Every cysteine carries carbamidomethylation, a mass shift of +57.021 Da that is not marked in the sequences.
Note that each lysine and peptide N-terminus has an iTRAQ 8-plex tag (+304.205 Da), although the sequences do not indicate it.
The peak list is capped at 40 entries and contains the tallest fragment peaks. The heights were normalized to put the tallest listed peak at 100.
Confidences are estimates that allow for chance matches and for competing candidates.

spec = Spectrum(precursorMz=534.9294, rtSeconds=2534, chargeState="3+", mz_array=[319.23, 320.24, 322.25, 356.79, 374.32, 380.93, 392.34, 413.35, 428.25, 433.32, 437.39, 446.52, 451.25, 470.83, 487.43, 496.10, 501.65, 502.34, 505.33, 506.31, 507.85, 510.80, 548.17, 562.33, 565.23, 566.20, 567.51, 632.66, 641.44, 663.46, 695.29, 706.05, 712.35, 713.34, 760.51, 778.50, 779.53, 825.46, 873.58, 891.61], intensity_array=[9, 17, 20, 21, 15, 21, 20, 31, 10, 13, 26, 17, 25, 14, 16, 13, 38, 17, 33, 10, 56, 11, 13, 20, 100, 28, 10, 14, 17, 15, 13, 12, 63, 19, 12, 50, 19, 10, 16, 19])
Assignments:
322.25,y2
356.79,y5^2
380.93,b5-H2O^2
392.34,b1
413.35,y6^2
437.39,b6-H2O^2
446.52,b6^2
451.25,y3
470.83,y7^2
505.33,b2
506.31,b2+i
510.80,b7-H2O^2
562.33,b3
565.23,y4
566.20,y4+i
641.44,b9^2
663.46,b4
695.29,y5-NH3
706.05,b10-H2O^2
712.35,y5
713.34,y5+i
760.51,b5-H2O
778.50,b5
779.53,b5+i
825.46,y6
873.58,b6-H2O
891.61,b6
Shortlist:
1. SLGTDLM(ox)NEM(ox)R (99%)
Mods: oxidation on M7 and oxidation on M10
Theoretical neutral mass: 1601.7696 Da
Mass error: -2.0 ppm
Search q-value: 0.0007
From protein: Integrin beta-1 (Itgb1, P49134)
Location: 164-174
Observed mass: 1601.766 Da
Order not fixed by the main ion series: M10-R11

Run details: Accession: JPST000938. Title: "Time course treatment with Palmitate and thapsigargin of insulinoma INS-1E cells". Source species: Rattus rattus. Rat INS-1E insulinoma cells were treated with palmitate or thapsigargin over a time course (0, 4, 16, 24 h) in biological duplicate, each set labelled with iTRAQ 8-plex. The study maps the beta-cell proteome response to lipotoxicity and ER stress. The sample: material: INS-1E insulinoma cells; strain: INS-1E. Proteins were digested with trypsin. Run on LTQ Orbitrap Velos, fragmented with CID. Fragment m/z values are accurate only to about 0.5.